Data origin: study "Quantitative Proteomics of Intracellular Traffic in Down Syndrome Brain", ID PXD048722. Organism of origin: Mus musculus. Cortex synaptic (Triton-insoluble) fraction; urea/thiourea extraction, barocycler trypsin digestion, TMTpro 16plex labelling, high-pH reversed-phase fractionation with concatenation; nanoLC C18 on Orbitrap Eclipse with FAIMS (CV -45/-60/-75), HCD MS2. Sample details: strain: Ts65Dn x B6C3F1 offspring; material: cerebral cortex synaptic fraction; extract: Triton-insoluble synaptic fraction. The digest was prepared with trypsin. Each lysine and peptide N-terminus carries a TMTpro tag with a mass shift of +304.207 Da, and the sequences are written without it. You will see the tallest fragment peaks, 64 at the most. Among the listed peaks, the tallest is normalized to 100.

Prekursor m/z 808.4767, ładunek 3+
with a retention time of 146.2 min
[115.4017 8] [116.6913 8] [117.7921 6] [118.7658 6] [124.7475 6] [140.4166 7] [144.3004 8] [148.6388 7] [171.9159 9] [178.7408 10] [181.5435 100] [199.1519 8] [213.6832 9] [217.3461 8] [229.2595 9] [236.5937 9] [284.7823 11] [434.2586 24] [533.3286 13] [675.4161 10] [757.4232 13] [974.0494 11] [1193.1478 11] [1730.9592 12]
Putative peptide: EVPNYKLITPAVVSER
Conf.: 0.60
Alternative assignments: none
Neutral mass: 2422.408 Da
Matched peaks: b1 (434.2586), b2 (533.3286), y7 (757.4232)